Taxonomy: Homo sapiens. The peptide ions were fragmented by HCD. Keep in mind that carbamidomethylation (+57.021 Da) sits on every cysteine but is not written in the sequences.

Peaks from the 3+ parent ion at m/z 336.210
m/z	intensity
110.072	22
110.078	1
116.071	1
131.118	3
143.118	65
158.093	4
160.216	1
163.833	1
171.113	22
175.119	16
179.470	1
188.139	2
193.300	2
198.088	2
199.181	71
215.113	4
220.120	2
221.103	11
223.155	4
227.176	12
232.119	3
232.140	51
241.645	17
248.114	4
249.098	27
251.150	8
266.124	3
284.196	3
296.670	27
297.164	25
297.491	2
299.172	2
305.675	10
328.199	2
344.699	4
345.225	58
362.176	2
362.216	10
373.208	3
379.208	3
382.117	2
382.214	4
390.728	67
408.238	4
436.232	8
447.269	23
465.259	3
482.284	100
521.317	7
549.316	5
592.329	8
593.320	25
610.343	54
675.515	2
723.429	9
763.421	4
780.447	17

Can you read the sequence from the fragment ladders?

For the precursor at m/z 336.210 in charge state 3+, the neutral mass is 1005.608 Da.

From a start of water plus a proton (19.018), the y ions read from the C-terminal end:
y1 175.119: +156.101 = R
y2 232.140: +57.021 = G
y3 345.225: +113.085 = L/I
y4 482.284: +137.059 = H
y5 610.343: +128.059 = Q
y6 723.429: +113.086 = L/I
y7 780.447: +57.018 = G
How far from the last y ion to MH+? 226.17 = a gap consistent with L/I + L/I

b ladder, starting at 1.007 for a proton, read from the N-terminus:
b2 227.176: +226.169 = a gap consistent with L/I + L/I
b3 284.196: +57.020 = G

That gives {226.169}GLQHLGR; these steps do not settle the rest. Any L could be I.

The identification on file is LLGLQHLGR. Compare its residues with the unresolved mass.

LL weighs 226.168, for the gap of 226.169.
Its calculated mass is 1005.608 Da, and the precursor gives 1005.608.

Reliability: firm, 99%
Labelled peaks:
H immonium	110.072
internal-LG-CO	143.118
y(1)-NH3+	158.093
internal-LG	171.113
y(1)+	175.119
a(2)+	199.181
y(2)-NH3+	215.113
internal-HL-CO	223.155
b(2)+	227.176
y(2)+	232.140
y(4)++	241.645
internal-HL	251.150
internal-QH	266.124
b(3)+	284.196
y(5)-NH3++	297.164
internal-GLQ	299.172
y(5)++	305.675
y(3)-NH3+	328.199
y(3)+	345.225
y(6)++	362.216
internal-LQH	379.208
y(7)-NH3++	382.214
y(7)++	390.728
internal-GLQH	436.232
y(8)++	447.269
y(4)-NH3+	465.259
y(4)+	482.284
y(5)-NH3+	593.320
y(5)+	610.343
y(6)+	723.429
y(7)-NH3+	763.421
y(7)+	780.447